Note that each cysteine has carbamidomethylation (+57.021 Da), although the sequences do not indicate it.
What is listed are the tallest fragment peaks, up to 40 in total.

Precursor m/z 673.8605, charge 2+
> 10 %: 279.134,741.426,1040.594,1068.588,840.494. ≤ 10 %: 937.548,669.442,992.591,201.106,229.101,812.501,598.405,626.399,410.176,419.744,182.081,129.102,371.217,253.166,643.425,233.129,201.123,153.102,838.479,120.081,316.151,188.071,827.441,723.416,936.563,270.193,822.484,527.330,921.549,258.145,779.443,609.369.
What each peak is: 182.081 -> y1 +Y, 279.134 -> y2 +P, 410.176 -> y3 +M, 270.193 -> b2 +LR, 527.330 -> b5 +VTG, 626.399 -> b6 +V, 741.426 -> b7 +D, 371.217 -> b7^2, 840.494 -> b8 +V, 937.548 -> b9 +P, 1068.588 -> b10 +M, 253.166 -> b2-NH3, 609.369 -> b6-NH3, 723.416 -> b7-H2O, 822.484 -> b8-H2O, 598.405 -> a6, 812.501 -> a8, 1040.594 -> a10, 201.106 -> internal-PM-CO, 201.123 -> internal-VT, 229.101 -> internal-PM, 258.145 -> internal-VTG
ID: LRVTGVDVPMPY [confident, 99%]
Monoisotopic mass: 1345.7064 Da
Intensity explained: 93%
Cleavages seen: 8 of 11
Taxon: Caenorhabditis elegans
Residues the ladder does not order: L1-R2, V3-G5

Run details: The sample derives from Caenorhabditis elegans. Proteolytic enzyme: chymotrypsin.